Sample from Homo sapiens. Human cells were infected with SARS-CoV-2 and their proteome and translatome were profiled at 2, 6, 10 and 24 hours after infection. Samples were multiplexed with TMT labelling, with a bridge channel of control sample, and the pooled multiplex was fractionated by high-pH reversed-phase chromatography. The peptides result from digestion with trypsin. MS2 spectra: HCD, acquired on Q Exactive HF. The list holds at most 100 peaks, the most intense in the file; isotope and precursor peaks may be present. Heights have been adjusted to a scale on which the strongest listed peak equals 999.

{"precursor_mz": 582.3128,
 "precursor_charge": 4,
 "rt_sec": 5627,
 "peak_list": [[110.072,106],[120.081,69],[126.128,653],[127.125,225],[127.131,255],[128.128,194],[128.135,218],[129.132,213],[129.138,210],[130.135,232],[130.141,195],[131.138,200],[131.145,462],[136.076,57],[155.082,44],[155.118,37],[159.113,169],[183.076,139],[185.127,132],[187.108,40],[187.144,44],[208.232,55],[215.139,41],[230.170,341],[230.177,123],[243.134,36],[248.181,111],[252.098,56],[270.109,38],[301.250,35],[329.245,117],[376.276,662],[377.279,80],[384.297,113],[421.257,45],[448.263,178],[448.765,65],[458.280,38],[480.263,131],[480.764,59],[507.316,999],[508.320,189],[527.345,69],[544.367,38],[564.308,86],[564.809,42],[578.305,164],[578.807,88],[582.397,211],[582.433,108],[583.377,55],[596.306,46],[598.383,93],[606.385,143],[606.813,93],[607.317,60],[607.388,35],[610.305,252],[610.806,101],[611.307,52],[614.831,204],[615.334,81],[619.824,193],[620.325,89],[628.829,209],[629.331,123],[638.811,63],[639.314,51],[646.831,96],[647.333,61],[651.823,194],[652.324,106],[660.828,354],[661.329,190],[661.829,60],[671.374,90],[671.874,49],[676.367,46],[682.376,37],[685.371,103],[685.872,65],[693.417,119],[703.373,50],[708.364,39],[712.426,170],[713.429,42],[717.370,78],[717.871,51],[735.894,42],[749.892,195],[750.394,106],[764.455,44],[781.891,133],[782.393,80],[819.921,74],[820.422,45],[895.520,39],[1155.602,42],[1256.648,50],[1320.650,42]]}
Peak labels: y1 = 376.276 | y2 = 507.316 | y3 = 606.385 | y4 = 693.417 | y5 = 764.455 | b6^2+ = 480.263 | b8^2+ = 610.305 | b9 = 1320.650 | b9^2+ = 660.828 | b10^2+ = 717.370 | b11^2+ = 781.891 | b6-CH4SO = 895.520 | b8-CH4SO = 1155.602 | b9-CH4SO = 1256.648 | b9-H2O^2+ = 651.823 | b10-H2O^2+ = 708.364 | cleaved tag = 230.170 | tag reporter = 126.128 | tag reporter = 127.125 | tag reporter = 127.131 | tag reporter = 128.128 | tag reporter = 128.135 | tag reporter = 129.132 | tag reporter = 129.138 | tag reporter = 130.135 | tag reporter = 130.141 | tag reporter = 131.138 | tag reporter = 131.145 | y1 M+1 = 377.279 | b6^2+ M+1 = 480.764 | y2 M+1 = 508.320 | y3 M+1 = 607.388 | b8^2+ M+1 = 610.806 | b8^2+ M+2 = 611.307 | b9-H2O^2+ M+1 = 652.324 | b9^2+ M+1 = 661.329 | b9^2+ M+2 = 661.829 | b10^2+ M+1 = 717.871 | b11^2+ M+1 = 782.393
Sequence: [+229.1629]-TIRPM[+15.9949]DMETIEASVMK[+229.1629] 0.95
Calculated mass: 2325.2148 Da; Share of listed intensity explained: 59%; Backbone bonds with an ion: 9 of 15; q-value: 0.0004; From protein: Pyruvate dehydrogenase E1 component subunit beta, mitochondrial (PDHB, P11177); Precursor neutral mass: 2325.222 Da; Order taken from the database: T1-D6, M7-E8